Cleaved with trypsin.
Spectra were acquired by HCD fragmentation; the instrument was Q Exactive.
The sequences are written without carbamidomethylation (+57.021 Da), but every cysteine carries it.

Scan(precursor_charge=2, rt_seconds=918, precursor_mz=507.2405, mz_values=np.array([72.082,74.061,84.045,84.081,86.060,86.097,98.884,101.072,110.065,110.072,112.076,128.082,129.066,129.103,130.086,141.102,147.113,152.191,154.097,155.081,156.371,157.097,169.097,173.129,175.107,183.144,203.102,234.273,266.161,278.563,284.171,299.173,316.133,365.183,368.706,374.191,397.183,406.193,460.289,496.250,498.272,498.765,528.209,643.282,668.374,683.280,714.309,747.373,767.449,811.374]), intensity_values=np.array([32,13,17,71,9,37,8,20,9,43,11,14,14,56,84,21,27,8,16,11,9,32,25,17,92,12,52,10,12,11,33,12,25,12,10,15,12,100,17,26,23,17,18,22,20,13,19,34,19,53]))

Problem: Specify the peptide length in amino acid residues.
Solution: Residues: 9.

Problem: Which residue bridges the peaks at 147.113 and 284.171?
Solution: The spacing comes out at 137.058. That corresponds to histidine (H), residue mass 137.059.

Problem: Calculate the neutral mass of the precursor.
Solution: The expression (m/z − 1.00728) × 2 evaluates to 1012.466 Da.

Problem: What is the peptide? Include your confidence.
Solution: {"TTPAM(ox)PDHK": "99%"}

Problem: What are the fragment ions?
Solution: 74.061 a1 | 84.081 imm(K-17) | 110.072 imm(H) | 129.103 y1-18 | 130.086 y1-17 | 141.102 int. PA-28 | 147.113 y1 | 169.097 int. PA | 175.107 a2 | 203.102 b2 | 266.161 y2-18 | 284.171 y2 | 316.133 int. PAM(ox) | 374.191 y7-64(2+) | 397.183 y7-18(2+) | 406.193 y7(2+) | 496.250 y4 | 528.209 int. PAM(ox)PD | 643.282 y5 | 747.373 y7-64 | 811.374 y7

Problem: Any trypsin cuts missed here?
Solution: No missed cleavages.

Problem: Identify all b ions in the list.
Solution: b2.

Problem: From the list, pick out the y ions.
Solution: y1, y2, y4, y5 and y7.

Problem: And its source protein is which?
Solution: Acetate kinase (ackA, B0M9X0, Anaerostipes caccae), residues 54 to 62.